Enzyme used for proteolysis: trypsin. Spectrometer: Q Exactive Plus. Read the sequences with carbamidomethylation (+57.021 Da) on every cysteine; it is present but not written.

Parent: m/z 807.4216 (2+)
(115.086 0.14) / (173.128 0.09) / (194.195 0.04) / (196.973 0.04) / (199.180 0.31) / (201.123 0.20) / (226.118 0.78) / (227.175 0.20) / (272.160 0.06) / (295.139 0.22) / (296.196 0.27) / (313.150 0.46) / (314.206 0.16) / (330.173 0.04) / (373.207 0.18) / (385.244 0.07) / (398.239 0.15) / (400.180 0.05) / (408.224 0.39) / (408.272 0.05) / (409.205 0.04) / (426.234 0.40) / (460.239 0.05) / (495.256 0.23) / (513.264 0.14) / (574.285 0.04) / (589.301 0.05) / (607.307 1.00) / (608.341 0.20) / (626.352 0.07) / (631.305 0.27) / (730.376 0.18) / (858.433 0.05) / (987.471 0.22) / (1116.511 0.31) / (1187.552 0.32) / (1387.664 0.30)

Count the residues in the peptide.
The peptide is 15 residues long.

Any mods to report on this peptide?
Yes, it is modified: deamidation on Q6.

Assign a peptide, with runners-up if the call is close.
ILSLAQ(+0.98)EQVGNSPEK, 0.99

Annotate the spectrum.
a2 at 199.180, b2 at 227.175, int SLA at 272.160, b3-H2O at 296.196, b3 at 314.206, y3 at 373.207, int LSLA at 385.244, y4 at 460.239, y5 at 574.285, y6 at 631.305, y7 at 730.376, y8 at 858.433, y9 at 987.471, y10 at 1116.511, y11 at 1187.552, y13 at 1387.664

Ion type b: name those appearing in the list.
b2 and b3.

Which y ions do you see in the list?
y3, y4, y5, y6, y7, y8, y9, y10, y11 and y13.